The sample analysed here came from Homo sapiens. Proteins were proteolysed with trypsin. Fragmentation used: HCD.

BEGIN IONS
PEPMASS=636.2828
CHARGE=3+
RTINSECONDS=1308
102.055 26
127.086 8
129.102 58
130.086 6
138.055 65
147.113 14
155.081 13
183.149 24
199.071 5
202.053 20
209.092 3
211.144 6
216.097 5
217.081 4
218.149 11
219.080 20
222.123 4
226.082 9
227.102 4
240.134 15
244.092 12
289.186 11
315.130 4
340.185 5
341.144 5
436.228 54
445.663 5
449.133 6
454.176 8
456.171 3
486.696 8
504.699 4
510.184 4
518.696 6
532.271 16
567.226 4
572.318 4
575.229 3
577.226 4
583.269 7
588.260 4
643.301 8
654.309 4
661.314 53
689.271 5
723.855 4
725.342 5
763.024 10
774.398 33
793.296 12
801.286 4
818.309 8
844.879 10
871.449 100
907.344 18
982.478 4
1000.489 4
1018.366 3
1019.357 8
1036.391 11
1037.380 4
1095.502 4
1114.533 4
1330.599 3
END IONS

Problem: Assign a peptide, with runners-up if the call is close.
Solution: AM[Oxidation]DDKSENEPIENEAAK
Match confidence: 99%

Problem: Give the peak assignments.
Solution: 147.113 -> y1+ | 218.149 -> y2+ | 289.186 -> y3+ | 532.271 -> y5+ | 661.314 -> y6+ | 774.398 -> y7+ | 871.449 -> y8+ | 436.228 -> y8++ | 1000.489 -> y9+ | 1114.533 -> y10+ | 1330.599 -> y12+ | 844.879 -> y15++ | 219.080 -> b2+ | 449.133 -> b4+ | 577.226 -> b5+ | 793.296 -> b7+ | 907.344 -> b8+ | 454.176 -> b8++ | 1036.391 -> b9+ | 518.696 -> b9++ | 567.226 -> b10++ | 129.102 -> y1-H2O+ | 130.086 -> y1-NH3+ | 643.301 -> y6-H2O+ | 982.478 -> y9-H2O+ | 155.081 -> b2-CH4SO+ | 445.663 -> b8-NH3++ | 1018.366 -> b9-H2O+ | 1019.357 -> b9-NH3+ | 510.184 -> b9-NH3++ | 183.149 -> internal-PI-CO | 199.071 -> internal-SE-H2O | 209.092 -> internal-EP-H2O | 211.144 -> internal-PI | 216.097 -> internal-EN-CO | 217.081 -> internal-SE | 226.082 -> internal-EN-H2O | 227.102 -> internal-EP | 244.092 -> internal-EN | 315.130 -> internal-NEA | 340.185 -> internal-EPI | 341.144 -> internal-NEP | 583.269 -> internal-PIENE | 654.309 -> internal-PIENEA | 102.055 -> immonium E

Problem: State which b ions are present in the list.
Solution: b2, b4, b5, b7, b8, b9 and b10.

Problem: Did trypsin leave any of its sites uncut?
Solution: 1 left uncut: after K5.